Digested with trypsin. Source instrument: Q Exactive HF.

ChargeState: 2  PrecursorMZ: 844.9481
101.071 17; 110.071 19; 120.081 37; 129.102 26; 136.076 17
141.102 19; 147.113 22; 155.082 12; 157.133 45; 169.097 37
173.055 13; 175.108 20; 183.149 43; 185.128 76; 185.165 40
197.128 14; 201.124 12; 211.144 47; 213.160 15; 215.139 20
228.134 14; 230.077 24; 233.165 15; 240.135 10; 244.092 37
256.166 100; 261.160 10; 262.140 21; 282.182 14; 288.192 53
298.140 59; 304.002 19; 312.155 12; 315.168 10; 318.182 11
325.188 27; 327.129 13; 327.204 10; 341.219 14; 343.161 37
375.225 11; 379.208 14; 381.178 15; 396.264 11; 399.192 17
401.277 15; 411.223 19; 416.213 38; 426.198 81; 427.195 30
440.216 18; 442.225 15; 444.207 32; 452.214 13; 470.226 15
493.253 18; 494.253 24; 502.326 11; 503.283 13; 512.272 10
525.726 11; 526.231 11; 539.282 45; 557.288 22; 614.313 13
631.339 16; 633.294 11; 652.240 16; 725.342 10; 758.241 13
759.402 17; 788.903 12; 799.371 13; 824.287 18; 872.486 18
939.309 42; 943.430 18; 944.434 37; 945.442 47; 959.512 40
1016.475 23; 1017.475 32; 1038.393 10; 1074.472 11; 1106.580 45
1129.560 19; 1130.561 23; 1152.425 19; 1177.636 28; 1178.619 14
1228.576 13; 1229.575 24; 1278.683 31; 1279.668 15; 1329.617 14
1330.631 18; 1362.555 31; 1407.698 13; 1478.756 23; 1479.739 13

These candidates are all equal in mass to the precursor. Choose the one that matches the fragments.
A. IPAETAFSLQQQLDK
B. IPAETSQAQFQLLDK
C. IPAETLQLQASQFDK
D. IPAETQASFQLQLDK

Best fit: A
Matched b and y ion counts: 17 for A, 11 for B, 10 for C and 12 for D.

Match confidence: firm
Peak annotations: 298.140 int. PAE | 211.144 b2 | 1106.580 y9 | 183.149 a2 | 959.512 y8 | 120.081 immonium F | 1278.683 y11 | 1177.636 y10 | 129.102 y1-H2O | 494.253 b5-H2O | 1478.756 y13 | 147.113 y1 | 262.140 y2 | 411.223 b4 | 872.486 y7 | 759.402 y6 | 101.071 immonium Q | 631.339 y5 | 470.226 int. PAETA | 282.182 b3 | 614.313 y5-NH3 | 503.283 y4 | 1407.698 y12 | 375.225 y3 | 512.272 b5